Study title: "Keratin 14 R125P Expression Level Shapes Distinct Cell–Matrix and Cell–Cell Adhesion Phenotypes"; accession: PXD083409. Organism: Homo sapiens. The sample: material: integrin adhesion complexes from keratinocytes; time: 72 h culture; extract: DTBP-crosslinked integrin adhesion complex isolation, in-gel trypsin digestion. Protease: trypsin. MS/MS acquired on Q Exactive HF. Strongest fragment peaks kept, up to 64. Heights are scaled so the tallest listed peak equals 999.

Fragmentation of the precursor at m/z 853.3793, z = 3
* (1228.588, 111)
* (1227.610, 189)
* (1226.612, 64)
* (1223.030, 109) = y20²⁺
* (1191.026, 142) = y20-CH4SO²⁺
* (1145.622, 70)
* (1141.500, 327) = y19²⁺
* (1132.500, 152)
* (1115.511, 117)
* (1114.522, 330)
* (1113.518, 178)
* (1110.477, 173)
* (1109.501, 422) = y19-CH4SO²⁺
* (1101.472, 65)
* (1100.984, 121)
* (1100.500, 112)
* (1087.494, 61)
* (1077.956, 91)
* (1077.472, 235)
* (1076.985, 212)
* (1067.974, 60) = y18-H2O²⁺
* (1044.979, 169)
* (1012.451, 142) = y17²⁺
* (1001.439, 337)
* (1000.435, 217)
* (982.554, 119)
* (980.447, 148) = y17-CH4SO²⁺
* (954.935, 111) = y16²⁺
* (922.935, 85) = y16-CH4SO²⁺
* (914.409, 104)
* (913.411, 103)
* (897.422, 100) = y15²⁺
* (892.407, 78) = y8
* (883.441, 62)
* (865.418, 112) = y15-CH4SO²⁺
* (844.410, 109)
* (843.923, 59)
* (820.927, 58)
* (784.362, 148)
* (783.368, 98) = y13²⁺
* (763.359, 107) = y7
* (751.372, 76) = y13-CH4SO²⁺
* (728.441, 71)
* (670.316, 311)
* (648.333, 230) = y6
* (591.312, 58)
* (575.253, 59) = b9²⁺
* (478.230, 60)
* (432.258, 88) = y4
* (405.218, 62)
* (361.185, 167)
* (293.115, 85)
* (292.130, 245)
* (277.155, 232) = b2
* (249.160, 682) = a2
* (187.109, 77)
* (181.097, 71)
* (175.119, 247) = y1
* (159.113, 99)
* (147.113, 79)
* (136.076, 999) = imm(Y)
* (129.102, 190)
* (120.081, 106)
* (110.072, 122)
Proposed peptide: LYEEDDLDRLEQM[Oxidation]EDSEGTVR, probability 99%
Modified residues: oxidation on M13; Chemical formula: C104H164N28O45S; Calculated mass: 2557.1126 Da; Matched intensity: 46%; Cleavages seen: 12 of 20; Source protein: Liprin-beta-1 (PPFIBP1, Q86W92); Observed mass: 2557.116 Da